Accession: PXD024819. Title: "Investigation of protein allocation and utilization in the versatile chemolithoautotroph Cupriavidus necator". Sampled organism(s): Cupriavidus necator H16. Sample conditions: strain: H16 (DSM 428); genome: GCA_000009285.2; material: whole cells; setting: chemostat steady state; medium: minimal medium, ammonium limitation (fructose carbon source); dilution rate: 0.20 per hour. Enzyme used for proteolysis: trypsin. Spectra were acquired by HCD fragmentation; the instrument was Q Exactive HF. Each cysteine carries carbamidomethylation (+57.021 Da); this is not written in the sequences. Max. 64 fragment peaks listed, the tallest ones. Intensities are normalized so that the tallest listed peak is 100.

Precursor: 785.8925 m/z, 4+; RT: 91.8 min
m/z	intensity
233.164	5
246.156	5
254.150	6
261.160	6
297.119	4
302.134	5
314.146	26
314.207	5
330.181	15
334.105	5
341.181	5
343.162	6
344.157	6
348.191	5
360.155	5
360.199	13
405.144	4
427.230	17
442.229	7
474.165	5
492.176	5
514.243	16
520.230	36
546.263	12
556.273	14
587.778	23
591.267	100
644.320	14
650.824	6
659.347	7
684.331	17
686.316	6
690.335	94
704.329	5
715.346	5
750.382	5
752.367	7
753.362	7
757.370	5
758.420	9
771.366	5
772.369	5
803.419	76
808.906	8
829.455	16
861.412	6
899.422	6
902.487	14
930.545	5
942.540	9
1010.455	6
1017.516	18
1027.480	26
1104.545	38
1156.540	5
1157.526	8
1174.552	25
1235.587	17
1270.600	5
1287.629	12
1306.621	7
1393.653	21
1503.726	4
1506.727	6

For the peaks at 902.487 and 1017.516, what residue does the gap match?
Gap 115.029: aspartate (D), residue mass 115.027.

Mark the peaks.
{"233.16": "FI-CO internal", "246.16": "y2", "261.16": "FI internal", "297.12": "b3-NH3", "302.13": "SDV internal", "314.15": "b3", "314.21": "SLL internal", "330.18": "IFS-H2O internal", "334.11": "MSD internal", "344.16": "QSQ internal", "348.19": "IFS internal", "360.20": "y3", "405.14": "AMSD internal", "427.23": "b4", "442.23": "AQLE internal", "520.23": "y4", "556.27": "b5", "591.27": "y5", "684.33": "b6", "690.34": "y6", "771.37": "b7", "803.42": "y7", "899.42": "b8", "902.49": "y8", "1010.46": "b9-NH3", "1017.52": "y9", "1027.48": "b9", "1104.55": "y10", "1156.54": "b10-H2O", "1157.53": "b10-NH3", "1174.55": "b10", "1235.59": "y11", "1270.60": "b11-NH3", "1287.63": "b11", "1306.62": "y12", "1393.65": "y13", "1503.73": "b13-H2O", "1506.73": "y14"}

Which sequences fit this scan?
- NAQLEQSQQFIFSLLSAMSDVLVACNAR (99%)

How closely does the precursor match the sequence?
m/z (calc) = 785.8930; error = -0.7 ppm.

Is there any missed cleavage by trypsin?
No missed cleavages.

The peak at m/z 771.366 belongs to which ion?
The annotation at m/z 771.366 is b7, which stands for the first 7 residues (NAQLEQS), charge 1+.

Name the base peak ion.
At m/z 591.267 the ion is y5, which denotes the last 5 residues (ACNAR), charge 1+.